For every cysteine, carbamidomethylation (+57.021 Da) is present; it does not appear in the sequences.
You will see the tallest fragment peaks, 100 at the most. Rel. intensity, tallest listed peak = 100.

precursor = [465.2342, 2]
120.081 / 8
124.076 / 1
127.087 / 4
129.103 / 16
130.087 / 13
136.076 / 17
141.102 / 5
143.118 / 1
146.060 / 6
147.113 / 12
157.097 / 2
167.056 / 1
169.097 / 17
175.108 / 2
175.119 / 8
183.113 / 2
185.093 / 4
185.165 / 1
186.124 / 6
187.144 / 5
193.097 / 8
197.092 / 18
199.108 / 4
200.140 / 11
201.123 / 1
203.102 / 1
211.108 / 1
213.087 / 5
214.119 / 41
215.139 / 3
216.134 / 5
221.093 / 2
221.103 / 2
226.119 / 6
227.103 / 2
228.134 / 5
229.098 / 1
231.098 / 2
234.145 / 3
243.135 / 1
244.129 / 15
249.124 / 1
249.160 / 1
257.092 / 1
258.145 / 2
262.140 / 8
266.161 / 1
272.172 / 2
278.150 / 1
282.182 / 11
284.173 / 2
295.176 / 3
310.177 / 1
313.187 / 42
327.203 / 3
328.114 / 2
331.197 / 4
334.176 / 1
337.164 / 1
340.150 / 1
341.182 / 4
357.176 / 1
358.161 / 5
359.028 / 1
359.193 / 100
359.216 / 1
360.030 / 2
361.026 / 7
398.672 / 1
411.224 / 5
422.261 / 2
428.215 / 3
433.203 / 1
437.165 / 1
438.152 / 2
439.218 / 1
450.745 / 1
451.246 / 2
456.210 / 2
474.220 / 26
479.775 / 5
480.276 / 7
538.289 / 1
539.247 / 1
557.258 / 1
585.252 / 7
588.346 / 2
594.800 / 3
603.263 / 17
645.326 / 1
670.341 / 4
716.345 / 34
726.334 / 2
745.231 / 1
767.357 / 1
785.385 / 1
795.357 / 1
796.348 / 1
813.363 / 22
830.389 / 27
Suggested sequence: VNLEDPS(fo)K
Posterior probability: 0.90
Calculated monoisotopic mass: 928.4502 Da
Intensity explained: 62%
Bond coverage: 7 of 7
Protein: Dolichyl-diphosphooligosaccharide--protein glycosyltransferase subunit 3 (OST3, P48439)
Observed mass: 928.454 Da
Marked peaks: 129.103: y1-H2O; 130.087: y1-NH3; 147.113: y1; 185.093: int. DP-CO; 186.124: a2; 197.092: b2-NH3; 200.140: int. NL-CO; 213.087: int. DP; 214.119: b2; 215.139: int. LE-CO; 228.134: int. NL; 229.098: y4-NH3^2+; 243.135: int. LE; 244.129: y2-H2O; 262.140: y2; 310.177: b3-NH3; 327.203: b3; 328.114: int. DPS(fo); 340.150: int. LED-H2O; 341.182: y3-H2O; 357.176: int. NLE; 358.161: int. LED; 359.193: y3; 439.218: b4-NH3; 456.210: y4-H2O; 474.220: y4; 585.252: y5-H2O; 603.263: y5; 716.345: y6; 813.363: y7-NH3; 830.389: y7

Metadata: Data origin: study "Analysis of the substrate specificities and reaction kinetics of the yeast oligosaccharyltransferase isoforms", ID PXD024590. Sample organism: Saccharomyces cerevisiae. Recorded for this sample: strain: BY4742 derivative; material: purified oligosaccharyltransferase complex; genotype: OST3 complex only (ost6 deletion, OST3 overexpression, OST4-1D4 tag); extract: tryptic peptides, EndoH deglycosylated. Protein digestion was performed with trypsin. Instrument = Q Exactive; fragmentation = HCD.